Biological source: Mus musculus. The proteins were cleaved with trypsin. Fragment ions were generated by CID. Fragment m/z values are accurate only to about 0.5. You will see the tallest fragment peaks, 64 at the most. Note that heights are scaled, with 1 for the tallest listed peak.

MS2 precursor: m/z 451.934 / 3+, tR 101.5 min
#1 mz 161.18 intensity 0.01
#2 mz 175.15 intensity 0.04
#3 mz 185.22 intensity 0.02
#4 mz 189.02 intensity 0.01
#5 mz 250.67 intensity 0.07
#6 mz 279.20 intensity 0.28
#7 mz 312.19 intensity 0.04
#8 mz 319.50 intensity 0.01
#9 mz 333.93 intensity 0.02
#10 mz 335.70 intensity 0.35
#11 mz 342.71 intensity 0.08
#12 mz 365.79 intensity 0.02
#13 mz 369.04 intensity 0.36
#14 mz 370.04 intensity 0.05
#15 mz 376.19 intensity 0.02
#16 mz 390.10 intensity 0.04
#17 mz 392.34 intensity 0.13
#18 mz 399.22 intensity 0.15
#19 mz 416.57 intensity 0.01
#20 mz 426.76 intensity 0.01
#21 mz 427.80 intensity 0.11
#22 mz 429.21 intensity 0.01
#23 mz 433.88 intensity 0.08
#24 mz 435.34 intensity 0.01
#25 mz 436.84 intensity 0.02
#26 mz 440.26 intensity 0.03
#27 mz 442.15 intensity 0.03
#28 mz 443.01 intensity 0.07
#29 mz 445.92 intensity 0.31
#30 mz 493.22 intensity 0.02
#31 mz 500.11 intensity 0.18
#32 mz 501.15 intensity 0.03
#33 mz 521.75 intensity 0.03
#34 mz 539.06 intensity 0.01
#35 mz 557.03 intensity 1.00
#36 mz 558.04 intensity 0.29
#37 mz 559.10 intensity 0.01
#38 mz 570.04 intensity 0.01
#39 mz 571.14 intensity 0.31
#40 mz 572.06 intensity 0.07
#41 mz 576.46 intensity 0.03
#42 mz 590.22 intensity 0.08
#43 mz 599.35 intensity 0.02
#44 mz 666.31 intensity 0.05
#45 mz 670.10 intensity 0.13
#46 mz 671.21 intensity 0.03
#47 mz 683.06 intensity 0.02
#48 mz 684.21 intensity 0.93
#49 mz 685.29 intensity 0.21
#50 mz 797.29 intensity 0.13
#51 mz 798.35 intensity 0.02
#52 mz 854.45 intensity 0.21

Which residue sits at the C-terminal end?
Arginine (R)

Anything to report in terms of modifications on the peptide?
Yes, report a TMT 6/10/11-plex tag on the N-terminus.

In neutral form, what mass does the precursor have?
In daltons, 1352.780, from (m/z − 1.00728) × 3.

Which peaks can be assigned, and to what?
y3 = 369.04, y4 = 500.11, y4++ = 250.67, y5 = 557.03, y5++ = 279.20, y6 = 670.10, y6++ = 335.70, y7++ = 392.34, b2 = 442.15, b3 = 571.14, b4 = 684.21, b5 = 797.29, b5++ = 399.22, b6 = 854.45, b6++ = 427.80, b8++ = 521.75, b9++ = 590.22, b4-H2O = 666.31, b5-H2O++ = 390.10, b4++ or y9+++ = 342.71, precursor-H2O+++ = 445.92, y3 13C = 370.04, y4 13C = 501.15, y5 13C = 558.04, b3 13C = 572.06, y6 13C = 671.21, b4 13C = 685.29, b5 13C = 798.35

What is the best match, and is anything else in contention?
#1 [TMT6plex]-VLELLGMGHR	confident

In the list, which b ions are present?
b2, b3, b4, b5, b6, b8 and b9.

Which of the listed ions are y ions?
y3, y4, y5, y6 and y7.